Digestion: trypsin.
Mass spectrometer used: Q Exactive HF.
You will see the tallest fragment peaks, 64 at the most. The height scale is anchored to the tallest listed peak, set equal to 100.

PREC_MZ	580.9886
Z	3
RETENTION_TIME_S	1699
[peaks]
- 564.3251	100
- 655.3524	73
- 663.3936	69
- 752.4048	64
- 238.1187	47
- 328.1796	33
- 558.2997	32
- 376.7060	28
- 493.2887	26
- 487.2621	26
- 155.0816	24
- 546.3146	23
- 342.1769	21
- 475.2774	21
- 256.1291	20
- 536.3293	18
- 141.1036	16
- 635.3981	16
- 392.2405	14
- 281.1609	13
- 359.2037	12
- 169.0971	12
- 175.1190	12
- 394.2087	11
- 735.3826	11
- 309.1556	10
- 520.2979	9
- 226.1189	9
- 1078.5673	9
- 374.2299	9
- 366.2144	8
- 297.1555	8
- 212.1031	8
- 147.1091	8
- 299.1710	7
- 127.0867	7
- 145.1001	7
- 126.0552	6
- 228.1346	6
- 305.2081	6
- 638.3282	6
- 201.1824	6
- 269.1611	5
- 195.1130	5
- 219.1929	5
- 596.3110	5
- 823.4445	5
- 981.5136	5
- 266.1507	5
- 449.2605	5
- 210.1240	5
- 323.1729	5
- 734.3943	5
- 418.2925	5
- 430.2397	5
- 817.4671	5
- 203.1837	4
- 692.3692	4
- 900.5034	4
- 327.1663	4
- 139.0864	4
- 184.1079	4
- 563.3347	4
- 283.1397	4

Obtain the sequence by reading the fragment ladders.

From precursor m/z 580.9886 and charge 3+, the neutral mass comes to 1739.944 Da.

y series (read from the C-terminus; start 19.018, water plus a proton):
y1 175.1190: +156.1012 = R
y3 359.2037: +184.0847 = possibly P + S (order not shown)
y4 430.2397: +71.0360 = A
y5 487.2621: +57.0224 = G
y6 558.2997: +71.0376 = A
y7 655.3524: +97.0527 = P
y8 752.4048: +97.0524 = P
y9 823.4445: +71.0397 = A
y11 981.5136: +158.0691 = possibly A + S, or G + T (order not shown)
y12 1078.5673: +97.0537 = P
Interval from the last y ion to the full peptide (MH+): 662.38 = a stretch that the mass alone does not identify

The b series is read from the N-terminus and starts from a proton (1.007):
b1 392.2405: +391.2332 = S with the terminal +304.21
b2 493.2887: +101.0482 = T
b3 564.3251: +71.0364 = A
b4 663.3936: +99.0685 = V
b6 817.4671: +154.0735 = possibly G + P (order not shown)

From b 817.4671, y 981.5136 and the neutral mass: 57.02 = G
From b 817.4671, y 823.4445 and the neutral mass: 101.05 = T

Sequence with mass gaps: [iTRAQ8plex]-STAVPGTAPPAGA[184.0847]R.

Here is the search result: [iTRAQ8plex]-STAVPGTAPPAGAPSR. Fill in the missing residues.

- PS: calculated 184.085, observed 184.0847
Total: 1739.947 Da calculated, 1739.944 Da from the precursor.

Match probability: 0.99
What each peak is: 127.09 = PG-CO internal, 141.10 = AP-CO internal, 155.08 = PG internal, 169.10 = AP internal, 175.12 = y1, 195.11 = PP internal, 226.12 = PAG internal, 238.12 = PGT-H2O internal, 256.13 = PGT internal, 266.15 = APP internal, 297.16 = PAGA internal, 323.17 = PPAG internal, 327.17 = PGTA internal, 328.18 = y7^2+, 342.18 = y3-NH3, 359.20 = y3, 376.71 = y8^2+, 392.24 = b1, 394.21 = PPAGA internal, 430.24 = y4, 475.28 = b2-H2O, 487.26 = y5, 493.29 = b2, 536.33 = a3, 546.31 = b3-H2O, 558.30 = y6, 564.33 = b3, 635.40 = a4, 638.33 = y7-NH3, 655.35 = y7, 663.39 = b4, 734.39 = y8-H2O, 735.38 = y8-NH3, 752.40 = y8, 817.47 = b6, 823.44 = y9, 900.50 = b7-H2O, 981.51 = y11, 1078.57 = y12